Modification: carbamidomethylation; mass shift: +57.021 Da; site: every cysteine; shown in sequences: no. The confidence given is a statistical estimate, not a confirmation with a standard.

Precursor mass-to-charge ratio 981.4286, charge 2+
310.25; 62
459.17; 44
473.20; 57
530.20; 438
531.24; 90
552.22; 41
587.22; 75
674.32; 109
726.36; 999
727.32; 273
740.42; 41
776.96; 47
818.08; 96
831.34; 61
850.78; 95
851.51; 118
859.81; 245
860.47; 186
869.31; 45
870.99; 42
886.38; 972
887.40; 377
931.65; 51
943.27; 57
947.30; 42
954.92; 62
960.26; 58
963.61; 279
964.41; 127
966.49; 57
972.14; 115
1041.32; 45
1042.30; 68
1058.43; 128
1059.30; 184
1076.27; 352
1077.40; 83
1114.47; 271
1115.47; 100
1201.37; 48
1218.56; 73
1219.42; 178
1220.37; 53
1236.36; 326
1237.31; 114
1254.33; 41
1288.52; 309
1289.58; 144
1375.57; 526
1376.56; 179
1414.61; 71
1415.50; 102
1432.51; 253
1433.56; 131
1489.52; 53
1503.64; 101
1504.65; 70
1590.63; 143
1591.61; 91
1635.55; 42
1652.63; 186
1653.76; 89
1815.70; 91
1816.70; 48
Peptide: NEQSQTCEVCPVGYYK
Probability correct: 0.90
Also possible: -
Modified residues: only the fixed ones
Formula: C82H124N22O30S2
Precursor mass error: +6.7 ppm
Matched intensity: 79%
Cleavages seen: 11 of 15
Organism: Magallana gigas
Order not fixed by the main ion series: N1-E2, T6-C7, E8-V9, P11-V12
Explained peaks:
y2: 310.25
b4: 459.17
y3: 473.20
y4: 530.20
y4 isotope: 531.24
b5: 587.22
y6: 726.36
y6 isotope: 727.32
b7-NH3: 831.34
y14-H2O^2: 850.78
y14^2: 859.81
y7-NH3: 869.31
y7: 886.38
y7 isotope: 887.40
b8-NH3: 960.26
p-H2O^2: 972.14
b9-H2O: 1058.43
b9-NH3: 1059.30
b9: 1076.27
b9 isotope: 1077.40
y9: 1114.47
y9 isotope: 1115.47
b10-NH3: 1219.42
b10-NH3 isotope: 1220.37
b10: 1236.36
b10 isotope: 1237.31
y11: 1375.57
y11 isotope: 1376.56
b12-H2O: 1414.61
b12-NH3: 1415.50
b12: 1432.51
b12 isotope: 1433.56
b13: 1489.52
y12: 1503.64
y12 isotope: 1504.65
y13: 1590.63
y13 isotope: 1591.61
b14-NH3: 1635.55
b14: 1652.63
b14 isotope: 1653.76
b15: 1815.70
b15 isotope: 1816.70

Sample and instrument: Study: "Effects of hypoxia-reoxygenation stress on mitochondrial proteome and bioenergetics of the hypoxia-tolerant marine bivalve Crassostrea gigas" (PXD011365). The sample comes from Magallana gigas. Sample conditions: material: gill mitochondria; extract: phosphoprotein-enriched mitochondrial proteins. For digestion, trypsin was used. Low-resolution MS/MS; allow 0.5 m/z on fragment masses.